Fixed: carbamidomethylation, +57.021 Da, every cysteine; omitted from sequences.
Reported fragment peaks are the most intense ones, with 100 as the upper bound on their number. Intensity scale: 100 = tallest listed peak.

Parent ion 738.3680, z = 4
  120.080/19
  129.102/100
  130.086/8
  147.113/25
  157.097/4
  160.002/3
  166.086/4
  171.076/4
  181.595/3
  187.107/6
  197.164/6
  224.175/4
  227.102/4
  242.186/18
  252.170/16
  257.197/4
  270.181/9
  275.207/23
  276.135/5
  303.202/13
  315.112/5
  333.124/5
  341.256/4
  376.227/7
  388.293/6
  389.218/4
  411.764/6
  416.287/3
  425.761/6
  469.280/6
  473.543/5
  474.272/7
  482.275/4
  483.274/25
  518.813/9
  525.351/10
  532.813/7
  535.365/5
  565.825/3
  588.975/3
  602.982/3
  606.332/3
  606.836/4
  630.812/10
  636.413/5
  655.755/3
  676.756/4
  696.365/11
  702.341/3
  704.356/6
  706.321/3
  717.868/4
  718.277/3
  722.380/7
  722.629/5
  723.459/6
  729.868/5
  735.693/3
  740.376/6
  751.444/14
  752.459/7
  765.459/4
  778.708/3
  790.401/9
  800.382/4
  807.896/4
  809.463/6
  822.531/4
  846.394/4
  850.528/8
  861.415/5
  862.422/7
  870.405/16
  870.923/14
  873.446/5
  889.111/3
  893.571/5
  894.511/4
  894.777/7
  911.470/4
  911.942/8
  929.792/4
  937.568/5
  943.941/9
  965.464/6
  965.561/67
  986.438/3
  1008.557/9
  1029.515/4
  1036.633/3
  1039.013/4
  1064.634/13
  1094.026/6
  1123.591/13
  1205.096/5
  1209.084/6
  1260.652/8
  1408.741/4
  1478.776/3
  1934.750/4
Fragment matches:
147.113 y1
275.207 y2
388.293 y3
535.365 y4
636.413 y5
765.459 y6
630.812 y10++
704.356 y11++
790.401 y13++
870.405 y14++
943.941 y15++
861.415 y21+++
751.444 b6
376.227 b6++
850.528 b7
425.761 b7++
965.561 b8
483.274 b8++
1064.634 b9
532.813 b9++
606.332 b10++
129.102 y1-H2O
130.086 y1-NH3
257.197 y2-H2O
303.202 b5-NH3++
474.272 b8-H2O++
1408.741 b12-CH4SO
822.531 a7
1036.633 a9
315.112 int CTA-H2O
333.124 int CTA
482.275 int VRPE
120.080 immonium F
606.836 b10++ 13C
Rank 1: RLVRPEVDVM(ox)CTAFHDNEETFLKK
P(correct): 0.99
Formula: C128H204N36O40S2; Error: -1.6 ppm; Share of listed intensity explained: 55%; Cleavages seen: 15 of 23

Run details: The sample was sourced from Homo sapiens. Sample conditions: clinical group: histologically normal; time: fetal; material: gut; extract: basic reversed-phase peptide fractionation; method: basic reversed-phase fractionation, LTQ Orbitrap Elite; fraction: 23. Precursor fragmentation: HCD.